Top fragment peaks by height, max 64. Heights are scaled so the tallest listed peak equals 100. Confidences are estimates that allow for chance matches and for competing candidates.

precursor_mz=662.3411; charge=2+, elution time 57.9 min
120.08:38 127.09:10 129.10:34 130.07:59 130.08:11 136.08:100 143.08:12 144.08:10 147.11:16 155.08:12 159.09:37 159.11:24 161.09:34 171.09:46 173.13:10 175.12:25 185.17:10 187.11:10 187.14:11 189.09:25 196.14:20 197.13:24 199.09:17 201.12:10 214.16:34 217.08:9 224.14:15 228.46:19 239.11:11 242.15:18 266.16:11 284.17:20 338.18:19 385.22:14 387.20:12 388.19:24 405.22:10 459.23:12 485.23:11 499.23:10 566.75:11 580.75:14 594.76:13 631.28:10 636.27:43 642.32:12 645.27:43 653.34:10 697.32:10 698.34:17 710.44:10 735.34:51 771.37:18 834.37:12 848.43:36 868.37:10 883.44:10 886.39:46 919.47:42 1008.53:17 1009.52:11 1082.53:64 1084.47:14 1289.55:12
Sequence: QLYALVCETQR (99%)
Mods: none
Theoretical neutral mass: 1322.6653 Da
Error: +1.8 ppm
Share of listed intensity explained: 36%
Bonds covered: 6 of 10
Species: Homo sapiens
Fragment matches: 136.08 is Imm-Y, 175.12 is y1, 214.16 is a2, 224.14 is b2-H2O, 242.15 is b2, 387.20 is b3-H2O, 388.19 is b3-NH3, 405.22 is b3, 459.23 is b4-NH3, 636.27 is y5, 653.34 is p-H2O++, 735.34 is y6, 848.43 is y7, 919.47 is y8, 1082.53 is y9

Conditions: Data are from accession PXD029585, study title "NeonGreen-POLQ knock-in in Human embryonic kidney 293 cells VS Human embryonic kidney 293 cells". The sample comes from Homo sapiens. Experimental condition: strain: HEK-293T; material: nuclear extract; extract: mNeonGreen-Trap immunoprecipitation. Digestion enzyme: trypsin. MS2 spectra: HCD, acquired on Orbitrap Exploris 480.